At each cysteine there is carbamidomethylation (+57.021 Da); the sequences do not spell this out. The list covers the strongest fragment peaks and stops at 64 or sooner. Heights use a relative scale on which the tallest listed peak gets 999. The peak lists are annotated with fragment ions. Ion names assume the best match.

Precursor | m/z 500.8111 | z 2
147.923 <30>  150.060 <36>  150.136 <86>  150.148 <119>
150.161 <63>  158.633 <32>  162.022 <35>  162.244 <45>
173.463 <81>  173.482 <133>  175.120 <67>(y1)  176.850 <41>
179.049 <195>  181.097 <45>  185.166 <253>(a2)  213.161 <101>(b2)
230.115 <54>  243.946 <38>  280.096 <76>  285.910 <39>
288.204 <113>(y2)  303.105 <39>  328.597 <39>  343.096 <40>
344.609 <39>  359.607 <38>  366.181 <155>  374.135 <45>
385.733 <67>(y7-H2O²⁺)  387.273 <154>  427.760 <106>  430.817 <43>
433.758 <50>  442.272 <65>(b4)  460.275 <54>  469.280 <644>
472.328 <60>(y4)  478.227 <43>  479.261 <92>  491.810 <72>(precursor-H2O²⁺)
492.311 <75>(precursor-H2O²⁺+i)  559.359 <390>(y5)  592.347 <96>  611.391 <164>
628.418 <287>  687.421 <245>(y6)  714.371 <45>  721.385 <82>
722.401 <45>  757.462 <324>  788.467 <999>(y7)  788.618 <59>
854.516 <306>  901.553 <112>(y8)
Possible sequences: {"VLTQSAIIR": "99%"}
Backbone bonds with an ion: 7 of 8
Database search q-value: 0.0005
Protein match: Histidinol dehydrogenase (his2, B6JZU7)
Location: 311-319
Taxon: Schizosaccharomyces japonicus
Order not fixed by the main ion series: A6-I7

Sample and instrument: The sample is from Schizosaccharomyces japonicus. Conditions of this sample: material: vegetative cells; genotype: Pab2-TurboID fusion; treatment: bait: Pab2-TurboID proximity labeling; extract: streptavidin enrichment of biotinylated proteins. enzyme=trypsin. The instrument was Orbitrap Fusion, and the fragmentation method was HCD.